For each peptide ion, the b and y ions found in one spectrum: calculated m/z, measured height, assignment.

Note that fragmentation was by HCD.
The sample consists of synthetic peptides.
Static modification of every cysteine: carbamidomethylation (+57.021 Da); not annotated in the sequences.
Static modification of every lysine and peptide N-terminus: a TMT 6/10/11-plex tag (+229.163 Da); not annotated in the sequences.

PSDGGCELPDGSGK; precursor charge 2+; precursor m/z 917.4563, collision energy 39
577.351;100% [y4]
529.282;95% [b3]
789.430;67% [y6]
932.398;35% [b7]
433.297;24% [y2]
376.276;22% [y1]
1045.482;18% [b8]
414.255;16% [b2]
1257.562;11% [b10]
520.329;10% [y3]
803.356;10% [b6]
902.514;10% [y7]
643.325;8% [b5]
586.303;7% [b4]
1305.631;7% [y11]
692.378;4% [y5]
1031.557;2% [y8]
327.223;1% [b1]
1191.588;1% [y9]
1248.609;1% [y10]

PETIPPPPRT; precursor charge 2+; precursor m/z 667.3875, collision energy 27
664.378;100% [y6]
670.397;92% [b4]
607.858;27% [b9 2+]
557.313;23% [b3]
878.509;21% [y8]
456.266;14% [b2]
767.450;11% [b5]
777.462;8% [y7]
567.325;6% [y5]
864.503;5% [b6]
470.272;4% [y4]
1007.552;3% [y9]
373.219;2% [y3]

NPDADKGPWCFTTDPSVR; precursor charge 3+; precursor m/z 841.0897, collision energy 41
458.272;100% [y4]
175.119;24% [y1]
344.213;22% [b1]
556.293;10% [b3]
742.357;10% [b5]
578.822;4% [b7 2+]
627.330;3% [b4]
274.187;2% [y2]
361.219;2% [y3]
550.311;2% [b6 2+]
720.388;2% [b9 2+]
800.403;2% [b10 2+]
775.394;1% [y7]
922.463;1% [y8]
1032.499;1% [b14 2+]
1082.494;1% [y9]
1422.647;1% [y12]

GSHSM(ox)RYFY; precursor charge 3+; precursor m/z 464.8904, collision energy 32
374.224;100% [b2]
256.145;88% [b3 2+]
182.081;65% [y1]
451.229;38% [b6 2+]
511.283;33% [b3]
882.381;33% [y6]
299.661;29% [b4 2+]
648.314;26% [y4]
532.761;23% [b7 2+]
606.295;23% [b8 2+]
329.150;17% [y2]
795.349;17% [y5]
287.192;15% [b1]
373.179;3% [b5 2+]
441.694;3% [y6 2+]

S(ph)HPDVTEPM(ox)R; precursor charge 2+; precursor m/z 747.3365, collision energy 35
397.169;100% [b1]
419.207;87% [y3]
960.445;81% [y8]
175.119;78% [y1]
748.366;66% [y6]
746.307;46% [b4]
1097.504;29% [y9]
1075.466;22% [b7]
534.227;18% [b2]
863.393;11% [y7]

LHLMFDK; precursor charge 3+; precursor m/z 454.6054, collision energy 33
480.313;100% [b2]
638.371;59% [y3]
297.202;40% [b3 2+]
491.303;39% [y2]
376.276;34% [y1]
240.660;28% [b2 2+]
593.397;25% [b3]
769.412;19% [y4]
343.254;16% [b1]
362.723;6% [b4 2+]
724.438;4% [b4]
319.689;2% [y3 2+]
493.770;2% [b6 2+]
882.496;1% [y5]